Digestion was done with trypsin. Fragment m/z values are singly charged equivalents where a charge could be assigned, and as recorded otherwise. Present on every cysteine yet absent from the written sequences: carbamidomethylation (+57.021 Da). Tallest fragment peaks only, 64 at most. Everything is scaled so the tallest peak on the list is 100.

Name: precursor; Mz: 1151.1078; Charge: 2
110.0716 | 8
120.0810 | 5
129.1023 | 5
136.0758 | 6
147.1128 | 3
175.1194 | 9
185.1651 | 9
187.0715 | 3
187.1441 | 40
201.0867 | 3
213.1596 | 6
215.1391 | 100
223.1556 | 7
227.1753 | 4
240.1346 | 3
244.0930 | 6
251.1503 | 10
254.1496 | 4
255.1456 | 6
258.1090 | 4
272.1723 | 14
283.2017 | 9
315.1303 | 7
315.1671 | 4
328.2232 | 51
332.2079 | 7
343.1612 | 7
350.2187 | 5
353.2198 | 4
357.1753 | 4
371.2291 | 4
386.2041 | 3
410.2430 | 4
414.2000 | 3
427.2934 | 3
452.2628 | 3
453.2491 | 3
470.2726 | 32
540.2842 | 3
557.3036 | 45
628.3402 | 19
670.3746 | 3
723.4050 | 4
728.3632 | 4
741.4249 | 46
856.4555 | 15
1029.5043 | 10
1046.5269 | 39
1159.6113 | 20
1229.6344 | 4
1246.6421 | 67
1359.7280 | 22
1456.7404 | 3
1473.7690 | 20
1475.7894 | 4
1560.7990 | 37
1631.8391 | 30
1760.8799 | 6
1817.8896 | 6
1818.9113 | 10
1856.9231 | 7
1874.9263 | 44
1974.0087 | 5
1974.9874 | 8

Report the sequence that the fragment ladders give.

Precursor: m/z 1151.1078; charge: 2+; neutral mass: 2300.201 Da.

y ladder as read from the C-terminus, with water plus a proton (19.018) as the base:
y1 175.1194: +156.1016 = R
y2 272.1723: +97.0529 = P
y4 470.2726: +198.1003 = a gap consistent with P + T
y5 557.3036: +87.0310 = S
y6 628.3402: +71.0366 = A
y8 856.4555: +228.1153 = a gap consistent with D + L/I, or E + V
y9 1046.5269: +190.0714 = W(+3.99)
y10 1159.6113: +113.0844 = L/I
y11 1246.6421: +87.0308 = S
y12 1359.7280: +113.0859 = L/I
y13 1473.7690: +114.0410 = N
y15 1631.8391: +158.0701 = a gap consistent with A + S, or G + T
y16 1760.8799: +129.0408 = E
y17 1817.8896: +57.0097 = G
y18 1874.9263: +57.0367 = G
y19 1974.0087: +99.0824 = V
From the final y ion to the whole peptide (MH+): 327.20 = unidentified residues

b ions, from the N-terminus, starting at a proton (1.007):
b2 215.1391: +214.1318 = a gap consistent with L/I + T
b3 328.2232: +113.0841 = L/I
b4 427.2934: +99.0702 = V
b 670.3746: +243.0812 = a gap consistent with D + Q, or E + N, or G + W
b 1560.7990: +890.4244 = unidentified residues

Across the two ladders, b 1560.7990 to the complement of y 856.4555: 115.04 = D
Across the two ladders, b 1560.7990 to the complement of y 628.3402: 113.08 = L/I

Reading, N- to C-terminus: <gap 214.1318>LVGGE<gap 158.0701>NLSLW(kyn)DLAS<gap 198.1003>PR (unresolved stretches are given as masses). L = Leu or Ile.

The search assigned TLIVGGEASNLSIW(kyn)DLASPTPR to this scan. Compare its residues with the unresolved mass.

The gap of 214.1318 is TL, calculated 214.132.
The gap of 158.0701 is AS, calculated 158.069.
The gap of 198.1003 is PT, calculated 198.100.
Peptide mass: 2300.201 Da (calculated).

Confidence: probable
Assigned peaks:
b2: 215.14
y11: 1246.64
b3: 328.22
y5: 557.30
y18: 1874.93
a2: 187.14
y9: 1046.53
b15: 1560.80
y4: 470.27
y15: 1631.84
y12: 1359.73
y10: 1159.61
y13: 1473.77
y6: 628.34
y8: 856.46
y2: 272.17
y9-NH3: 1029.50
internal-IV-CO: 185.17
y1: 175.12
internal-VGGE: 343.16
internal-GGEA: 315.13
y18-H2O: 1856.92
y2-NH3: 255.15
internal-GGE: 244.09
internal-IV: 213.16
y17: 1817.89
y16: 1760.88
y19: 1974.01
internal-LI: 227.18
internal-SNL: 315.17
b8-H2O: 723.41
internal-GEA: 258.11
internal-ASPT: 357.18
y13-NH3: 1456.74
y4-H2O: 452.26
internal-ASNL: 386.20
internal-EA: 201.09
internal-GE: 187.07
b4: 427.29
b7: 670.37
y4-NH3: 453.25